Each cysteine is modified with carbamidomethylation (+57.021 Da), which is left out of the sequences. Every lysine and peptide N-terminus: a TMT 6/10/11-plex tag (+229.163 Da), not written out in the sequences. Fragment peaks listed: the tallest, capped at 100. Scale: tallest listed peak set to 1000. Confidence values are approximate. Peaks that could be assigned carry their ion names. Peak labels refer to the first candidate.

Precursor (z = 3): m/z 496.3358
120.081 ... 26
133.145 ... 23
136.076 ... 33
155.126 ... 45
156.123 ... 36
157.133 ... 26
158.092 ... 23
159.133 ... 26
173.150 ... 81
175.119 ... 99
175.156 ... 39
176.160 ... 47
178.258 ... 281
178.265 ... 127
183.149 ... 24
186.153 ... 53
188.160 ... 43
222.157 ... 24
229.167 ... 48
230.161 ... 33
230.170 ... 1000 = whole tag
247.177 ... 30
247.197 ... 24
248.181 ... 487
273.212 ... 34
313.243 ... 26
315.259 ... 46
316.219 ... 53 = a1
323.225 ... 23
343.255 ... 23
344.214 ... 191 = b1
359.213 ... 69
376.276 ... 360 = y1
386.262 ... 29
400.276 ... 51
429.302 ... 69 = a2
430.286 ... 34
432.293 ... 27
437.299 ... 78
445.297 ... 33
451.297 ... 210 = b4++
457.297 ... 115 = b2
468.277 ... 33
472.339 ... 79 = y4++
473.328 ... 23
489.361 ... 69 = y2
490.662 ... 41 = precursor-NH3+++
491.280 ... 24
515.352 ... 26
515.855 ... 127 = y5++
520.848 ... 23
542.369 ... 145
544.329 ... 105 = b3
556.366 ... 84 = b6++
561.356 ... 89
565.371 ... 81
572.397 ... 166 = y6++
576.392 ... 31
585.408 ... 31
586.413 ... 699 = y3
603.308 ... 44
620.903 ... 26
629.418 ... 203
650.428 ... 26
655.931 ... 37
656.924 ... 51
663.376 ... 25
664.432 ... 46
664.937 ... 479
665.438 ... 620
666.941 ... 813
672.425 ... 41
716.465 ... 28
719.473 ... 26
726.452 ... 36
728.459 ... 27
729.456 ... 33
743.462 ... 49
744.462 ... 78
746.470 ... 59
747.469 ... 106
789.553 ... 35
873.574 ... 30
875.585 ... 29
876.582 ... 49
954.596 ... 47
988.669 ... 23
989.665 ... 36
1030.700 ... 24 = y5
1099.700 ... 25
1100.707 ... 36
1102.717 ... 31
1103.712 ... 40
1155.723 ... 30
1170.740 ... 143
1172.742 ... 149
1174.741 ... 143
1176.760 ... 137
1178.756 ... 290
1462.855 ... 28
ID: NLSKPIK
Conf.: almost certain, 99%
Modified residues: only the fixed ones | Calculated monoisotopic mass: 1485.9851 Da | Precursor mass error: +0.3 ppm | Bond coverage: 6 of 6 | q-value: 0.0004 | Observed mass: 1485.986 Da | Residues the ladder does not order: none

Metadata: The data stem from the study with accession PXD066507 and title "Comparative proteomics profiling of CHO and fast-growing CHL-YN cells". Source organism: Cricetulus griseus. Sample details: tmt channels: CHO-K1-IgG cells, CHL-YN-IgG cells, lung tissue (triplicates); fraction: 23. Digestion enzyme: trypsin. Setup: Orbitrap Fusion Lumos, HCD.